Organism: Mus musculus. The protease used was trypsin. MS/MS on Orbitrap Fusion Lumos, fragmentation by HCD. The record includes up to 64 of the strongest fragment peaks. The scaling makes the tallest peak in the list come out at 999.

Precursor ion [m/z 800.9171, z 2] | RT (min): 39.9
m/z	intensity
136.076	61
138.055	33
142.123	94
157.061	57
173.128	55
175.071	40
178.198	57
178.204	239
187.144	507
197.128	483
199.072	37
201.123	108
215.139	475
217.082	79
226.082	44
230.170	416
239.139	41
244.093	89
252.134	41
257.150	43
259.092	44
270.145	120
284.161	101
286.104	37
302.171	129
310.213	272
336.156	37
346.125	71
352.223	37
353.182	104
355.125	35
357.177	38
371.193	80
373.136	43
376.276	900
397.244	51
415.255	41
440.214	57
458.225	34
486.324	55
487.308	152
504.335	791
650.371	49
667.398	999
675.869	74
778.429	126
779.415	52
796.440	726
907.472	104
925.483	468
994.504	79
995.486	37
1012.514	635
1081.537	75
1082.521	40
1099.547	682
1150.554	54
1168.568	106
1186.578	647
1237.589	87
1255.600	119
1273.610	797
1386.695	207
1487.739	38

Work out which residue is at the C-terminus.
Lysine (K).

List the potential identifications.
ITLSSSSEEYQK[TMT6plex] (prob. 99%)

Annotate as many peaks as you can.
376.28  y1
504.34  y2
667.40  y3
796.44  y4
925.48  y5
1012.51  y6
1099.55  y7
1186.58  y8
1273.61  y9
1386.70  y10
1487.74  y11
215.14  b2
415.26  b4
486.32  y2-18
487.31  y2-17
650.37  y3-17
778.43  y4-18
779.42  y4-17
907.47  y5-18
994.50  y6-18
995.49  y6-17
1081.54  y7-18
1082.52  y7-17
1168.57  y8-18
1255.60  y9-18
197.13  b2-18
310.21  b3-18
397.24  b4-18
187.14  a2
157.06  internal-SS-18
173.13  internal-LS-28
175.07  internal-SS
199.07  internal-SE-18
201.12  internal-LS
217.08  internal-SE
259.09  internal-EE
284.16  internal-TLS-18
302.17  internal-TLS
346.13  internal-SEE
136.08  imm. Y
230.17  whole tag

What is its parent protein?
Protein mono-ADP-ribosyltransferase PARP12 (Parp12, Q8BZ20), residues 511 to 522.

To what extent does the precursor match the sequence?
The calculated value is m/z 800.9170, and the resulting error is +0.1 ppm.